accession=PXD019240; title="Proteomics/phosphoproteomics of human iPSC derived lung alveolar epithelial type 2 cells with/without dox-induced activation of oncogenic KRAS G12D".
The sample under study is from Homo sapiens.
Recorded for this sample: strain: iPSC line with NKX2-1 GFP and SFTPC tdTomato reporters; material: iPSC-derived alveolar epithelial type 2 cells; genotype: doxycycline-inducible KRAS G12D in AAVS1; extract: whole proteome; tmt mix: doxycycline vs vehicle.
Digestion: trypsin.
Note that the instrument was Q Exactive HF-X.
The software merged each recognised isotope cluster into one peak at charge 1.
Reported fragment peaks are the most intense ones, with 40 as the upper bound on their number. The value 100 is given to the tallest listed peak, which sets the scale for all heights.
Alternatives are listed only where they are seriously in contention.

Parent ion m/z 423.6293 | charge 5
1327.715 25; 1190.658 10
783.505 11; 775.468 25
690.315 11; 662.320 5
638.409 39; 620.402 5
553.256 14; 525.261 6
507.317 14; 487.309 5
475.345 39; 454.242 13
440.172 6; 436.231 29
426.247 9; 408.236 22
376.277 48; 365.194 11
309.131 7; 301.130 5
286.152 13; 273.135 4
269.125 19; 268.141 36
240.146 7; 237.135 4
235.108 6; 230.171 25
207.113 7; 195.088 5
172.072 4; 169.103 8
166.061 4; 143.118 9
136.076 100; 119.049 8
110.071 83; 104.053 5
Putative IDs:
* ERPAYAVHGNMLHYVK[TMT6plex]	0.99
Formula: C93[13C]4H149N26[15N]O24S
Monoisotopic mass: 2113.1094 Da
Bond coverage: 8 of 15
Peak labels:
mz,ion
104.053,immonium M
110.071,immonium H
136.076,immonium Y
172.072,internal-GN
195.088,internal-HG
207.113,internal-AY-CO
230.171,cleaved tag
235.108,internal-AY
237.135,internal-VH
268.141,b2-H2O
269.125,b2-NH3
273.135,internal-HY-CO
286.152,b2
301.130,internal-HY
309.131,internal-HGN
365.194,b3-H2O
376.277,y1
426.247,a4
436.231,b4-H2O
440.172,internal-HGNM
454.242,b4
475.345,y2
620.402,y3-H2O
638.409,y3
775.468,y4
1190.658,y8
1327.715,y9